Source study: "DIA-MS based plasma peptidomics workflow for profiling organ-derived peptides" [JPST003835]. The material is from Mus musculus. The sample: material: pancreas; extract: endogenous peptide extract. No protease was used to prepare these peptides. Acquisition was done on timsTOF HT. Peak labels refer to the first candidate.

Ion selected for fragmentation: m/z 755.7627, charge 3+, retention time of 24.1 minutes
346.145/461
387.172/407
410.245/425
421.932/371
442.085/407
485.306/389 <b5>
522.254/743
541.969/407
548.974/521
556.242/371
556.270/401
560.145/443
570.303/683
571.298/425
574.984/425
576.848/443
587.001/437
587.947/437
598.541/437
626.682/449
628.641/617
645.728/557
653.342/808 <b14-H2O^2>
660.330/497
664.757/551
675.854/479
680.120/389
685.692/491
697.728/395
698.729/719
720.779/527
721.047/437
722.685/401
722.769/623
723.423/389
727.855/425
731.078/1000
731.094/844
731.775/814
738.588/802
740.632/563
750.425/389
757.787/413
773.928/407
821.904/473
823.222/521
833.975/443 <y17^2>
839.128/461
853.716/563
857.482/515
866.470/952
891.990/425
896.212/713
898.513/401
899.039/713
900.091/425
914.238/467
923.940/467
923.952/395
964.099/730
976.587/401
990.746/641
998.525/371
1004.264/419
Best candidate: TALKANPFGGASHAKGIVLEKVG
Estimated probability: 0.60
Could also be: another sequence or form, 0.40
Observed mass: 2264.266 Da